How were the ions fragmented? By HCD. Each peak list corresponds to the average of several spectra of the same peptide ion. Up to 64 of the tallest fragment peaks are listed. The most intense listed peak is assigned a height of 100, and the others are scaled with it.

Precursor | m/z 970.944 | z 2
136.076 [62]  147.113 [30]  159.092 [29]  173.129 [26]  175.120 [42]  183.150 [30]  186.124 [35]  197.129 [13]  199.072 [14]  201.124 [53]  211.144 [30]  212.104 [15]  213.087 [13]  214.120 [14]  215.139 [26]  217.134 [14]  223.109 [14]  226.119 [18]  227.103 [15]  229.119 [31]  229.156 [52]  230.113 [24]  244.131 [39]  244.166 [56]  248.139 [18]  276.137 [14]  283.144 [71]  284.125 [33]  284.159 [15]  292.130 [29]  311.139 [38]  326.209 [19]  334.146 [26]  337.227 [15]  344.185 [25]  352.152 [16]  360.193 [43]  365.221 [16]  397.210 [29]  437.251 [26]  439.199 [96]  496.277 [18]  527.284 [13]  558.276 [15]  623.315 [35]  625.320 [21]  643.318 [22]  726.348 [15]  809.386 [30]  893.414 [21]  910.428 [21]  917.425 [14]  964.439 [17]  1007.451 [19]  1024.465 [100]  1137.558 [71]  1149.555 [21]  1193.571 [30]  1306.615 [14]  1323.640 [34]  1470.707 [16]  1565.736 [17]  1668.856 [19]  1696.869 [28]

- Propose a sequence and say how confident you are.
  FYQF[+31.9898]WINTADADVYR, near certain, 99%

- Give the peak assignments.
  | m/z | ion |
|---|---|
| 136.08 | immonium Y |
| 159.09 | immonium W |
| 175.12 | y1 |
| 283.14 | a2 |
| 311.14 | b2 |
| 437.25 | y3 |
| 439.20 | b3 |
| 623.32 | y5 |
| 809.39 | y7 |
| 893.41 | y8-NH3 |
| 910.43 | y8 |
| 917.43 | b6 |
| 1007.45 | y9-NH3 |
| 1024.47 | y9 |
| 1137.56 | y10 |
| 1306.62 | y11-NH3 |
| 1323.64 | y11 |

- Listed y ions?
  y1, y3, y5, y7, y8, y9, y10 and y11.

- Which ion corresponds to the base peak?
  The m/z 1024.465 peak is y9, meaning the last 9 residues (NTADADVYR), charge 1+.

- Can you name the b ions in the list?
  b2, b3 and b6.